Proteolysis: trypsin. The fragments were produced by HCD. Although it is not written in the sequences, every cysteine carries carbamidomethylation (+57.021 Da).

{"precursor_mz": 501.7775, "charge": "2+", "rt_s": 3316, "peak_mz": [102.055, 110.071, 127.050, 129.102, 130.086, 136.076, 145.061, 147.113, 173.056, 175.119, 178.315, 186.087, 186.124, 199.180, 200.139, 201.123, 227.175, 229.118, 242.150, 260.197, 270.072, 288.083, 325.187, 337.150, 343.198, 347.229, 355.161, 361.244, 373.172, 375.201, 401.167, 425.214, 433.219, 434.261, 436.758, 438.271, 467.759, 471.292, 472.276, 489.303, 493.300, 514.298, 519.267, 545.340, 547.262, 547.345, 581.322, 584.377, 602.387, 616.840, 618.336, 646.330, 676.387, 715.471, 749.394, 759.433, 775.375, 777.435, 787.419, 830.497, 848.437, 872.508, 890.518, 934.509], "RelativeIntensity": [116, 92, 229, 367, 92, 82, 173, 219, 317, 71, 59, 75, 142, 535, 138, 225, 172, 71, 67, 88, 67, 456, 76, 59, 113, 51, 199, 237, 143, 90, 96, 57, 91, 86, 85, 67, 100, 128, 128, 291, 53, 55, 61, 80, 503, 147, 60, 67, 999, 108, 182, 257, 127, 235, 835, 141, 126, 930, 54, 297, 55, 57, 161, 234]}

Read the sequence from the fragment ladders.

In neutral form, the 2+ precursor at m/z 501.7775 has a mass of 1001.540 Da.

Start at 19.018 (water plus a proton) and follow the y series from the C-terminus:
y1 147.113: +128.095 = K
y2 260.197: +113.084 = L/I
y3 361.244: +101.047 = T
y4 489.303: +128.059 = Q
y5 602.387: +113.084 = L/I
y6 715.471: +113.084 = L/I
y7 830.497: +115.026 = D
Gap between the last y ion and the whole peptide (MH+): 172.05 = a gap that could be D + G

b ladder, read from the N-terminal end, beginning with a proton (1.007):
b2 173.056: +172.049 = a gap that could be D + G
b3 288.083: +115.027 = D
b4 401.167: +113.084 = L/I

Putting the steps together: <172.049>DLLQTLK. This is not a full sequence. I and L are not distinguished.

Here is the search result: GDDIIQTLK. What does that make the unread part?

GD weighs 172.048, for the gap of 172.049.
The peptide's calculated mass is 1001.539 Da.

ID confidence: very high, 99%
Peak labels: 129.102 y1-H2O; 130.086 y1-NH3; 145.061 a2; 147.113 y1; 173.056 b2; 260.197 y2; 270.072 b3-H2O; 288.083 b3; 325.187 internal IQT-H2O; 343.198 internal IQT; 361.244 y3; 373.172 a4; 401.167 b4; 471.292 y4-H2O; 472.276 y4-NH3; 489.303 y4; 584.377 y5-H2O; 602.387 y5; 715.471 y6; 830.497 y7